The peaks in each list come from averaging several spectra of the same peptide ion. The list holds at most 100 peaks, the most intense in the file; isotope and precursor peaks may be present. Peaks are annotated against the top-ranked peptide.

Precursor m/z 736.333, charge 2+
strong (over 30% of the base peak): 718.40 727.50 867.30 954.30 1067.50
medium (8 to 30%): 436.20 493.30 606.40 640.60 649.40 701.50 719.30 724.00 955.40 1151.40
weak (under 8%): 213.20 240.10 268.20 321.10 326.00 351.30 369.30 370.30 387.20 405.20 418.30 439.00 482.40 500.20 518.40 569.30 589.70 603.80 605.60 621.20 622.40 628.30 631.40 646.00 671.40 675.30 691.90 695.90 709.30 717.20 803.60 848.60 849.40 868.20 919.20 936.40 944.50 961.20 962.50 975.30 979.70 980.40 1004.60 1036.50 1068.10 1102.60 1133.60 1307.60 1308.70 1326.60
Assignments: 321.10: y3 +SSK; 436.20: y4 +D; 493.30: y5 +G; 606.40: y6 +L; 867.30: y8 +NM[+15.9949]; 954.30: y9 +S; 1067.50: y10 +I; 649.40: y12 2+ +TE; 405.20: b4; 518.40: b5 +I; 1036.50: b10; 1151.40: b11 +D; 418.30: y4-H2O; 936.40: y9-H2O; 640.60: y12-H2O 2+; 387.20: b4-H2O; 500.20: b5-H2O; 701.50: b7-H2O; 962.50: b9-NH3; 1133.60: b11-H2O; 1307.60: b13-H2O; 727.50: prec-H2O 2+; 868.20: y8 13C; 955.40: y9 13C
Proposed sequence: SSTEISNM[+15.9949]LGDSSK (prob. 99%)
PTMs: oxidation on M8 | Molecular formula: C57H98N16O27S | Calculated monoisotopic mass: 1470.6508 Da | Share of listed intensity explained: 61% | Bond coverage: 8 of 13 | Taxon: Schizosaccharomyces pombe

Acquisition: Sample from Schizosaccharomyces pombe. Fragmentation method: CID. Fragments were measured at unit resolution, so match them within 0.5 m/z.